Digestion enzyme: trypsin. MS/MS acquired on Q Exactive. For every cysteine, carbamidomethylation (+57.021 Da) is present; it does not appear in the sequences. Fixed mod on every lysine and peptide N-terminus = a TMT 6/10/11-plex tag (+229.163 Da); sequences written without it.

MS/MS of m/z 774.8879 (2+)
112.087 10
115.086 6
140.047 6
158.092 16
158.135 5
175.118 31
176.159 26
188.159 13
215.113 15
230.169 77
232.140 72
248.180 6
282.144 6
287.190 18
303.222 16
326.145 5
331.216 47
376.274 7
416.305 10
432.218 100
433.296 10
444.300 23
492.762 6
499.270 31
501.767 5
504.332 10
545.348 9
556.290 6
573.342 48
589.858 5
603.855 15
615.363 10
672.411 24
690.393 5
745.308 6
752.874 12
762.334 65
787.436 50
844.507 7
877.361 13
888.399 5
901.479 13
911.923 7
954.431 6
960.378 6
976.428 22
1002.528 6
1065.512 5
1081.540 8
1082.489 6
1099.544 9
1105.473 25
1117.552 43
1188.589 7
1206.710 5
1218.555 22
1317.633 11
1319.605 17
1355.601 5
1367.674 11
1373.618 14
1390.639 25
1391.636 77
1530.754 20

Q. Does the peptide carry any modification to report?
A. No modifications to list.

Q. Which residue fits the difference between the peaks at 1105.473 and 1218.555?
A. The spacing comes out at 113.082. That corresponds to leucine or isoleucine (L/I), residue mass 113.084.

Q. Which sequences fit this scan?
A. TIEVDNTDAEGR
Assignment confidence: 99%
Next best: none found

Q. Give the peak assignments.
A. 175.12 y1 | 232.14 y2 | 432.22 y4 | 762.33 y7 | 877.36 y8 | 976.43 y9 | 1105.47 y10 | 1218.56 y11 | 331.22 b1 | 444.30 b2 | 573.34 b3 | 672.41 b4 | 787.44 b5 | 901.48 b6 | 1002.53 b7 | 1117.55 b8 | 1188.59 b9 | 1317.63 b10 | 158.09 y1-NH3 | 215.11 y2-NH3 | 745.31 y7-NH3 | 1099.54 b8-H2O | 303.22 a1 | 416.31 a2 | 545.35 a3 | 112.09 immonium R-NH3 | 230.17 cleaved tag

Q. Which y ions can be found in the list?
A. y1, y2, y4, y7, y8, y9, y10 and y11.

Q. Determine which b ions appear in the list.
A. b1, b2, b3, b4, b5, b6, b7, b8, b9 and b10.